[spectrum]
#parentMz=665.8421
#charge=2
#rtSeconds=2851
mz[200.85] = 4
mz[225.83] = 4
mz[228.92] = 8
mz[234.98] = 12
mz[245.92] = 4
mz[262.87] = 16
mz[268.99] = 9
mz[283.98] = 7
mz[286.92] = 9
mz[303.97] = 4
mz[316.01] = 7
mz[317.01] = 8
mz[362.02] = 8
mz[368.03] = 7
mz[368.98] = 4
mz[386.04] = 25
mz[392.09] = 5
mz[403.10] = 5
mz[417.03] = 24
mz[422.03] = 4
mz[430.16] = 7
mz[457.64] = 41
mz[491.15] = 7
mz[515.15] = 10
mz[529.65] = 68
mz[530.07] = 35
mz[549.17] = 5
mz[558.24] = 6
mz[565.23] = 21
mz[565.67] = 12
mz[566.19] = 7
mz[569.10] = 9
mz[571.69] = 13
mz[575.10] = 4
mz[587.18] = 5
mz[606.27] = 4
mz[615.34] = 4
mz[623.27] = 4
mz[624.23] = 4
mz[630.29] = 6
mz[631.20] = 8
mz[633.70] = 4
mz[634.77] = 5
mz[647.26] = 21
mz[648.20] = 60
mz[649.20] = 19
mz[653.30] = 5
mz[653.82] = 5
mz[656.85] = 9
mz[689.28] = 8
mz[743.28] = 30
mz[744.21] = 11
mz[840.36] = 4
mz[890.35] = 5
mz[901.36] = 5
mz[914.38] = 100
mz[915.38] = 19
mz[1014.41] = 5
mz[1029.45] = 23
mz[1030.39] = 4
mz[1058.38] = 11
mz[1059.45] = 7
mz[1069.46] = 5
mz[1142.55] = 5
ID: TSLDPQMQLAAR 50% / TSLDPQMQIAAR 50%
I/L variants: identical fragment masses.
Measured neutral mass: 1329.670 Da
Ion assignments under the best match:
245.92 → y2
317.01 → y3
430.16 → y4
558.24 → y5
689.28 → y6
914.38 → y8
457.64 → y8^2
1029.45 → y9
515.15 → y9^2
1142.55 → y10
571.69 → y10^2
615.34 → y11^2
417.03 → b4
901.36 → b8
1014.41 → b9
283.98 → b3-18
656.85 → prec-18^2
915.38 → y8 13C
1030.39 → y9 13C

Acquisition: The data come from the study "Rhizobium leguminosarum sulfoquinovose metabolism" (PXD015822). Organism(s): Rhizobium cf. leguminosarum. The study examines how Rhizobium leguminosarum metabolises sulfoquinovose by comparing whole-cell proteomes of cultures grown with and without sulfoquinovose. Five biological replicates per growth condition were analysed by label-free quantification. Experimental condition: material: whole cell lysate; treatment: sulfoquinovose. The proteins were cleaved with trypsin. MS instrument: LTQ Orbitrap Elite | fragmentation: CID. The fragment scans are low resolution (about ±0.5 m/z).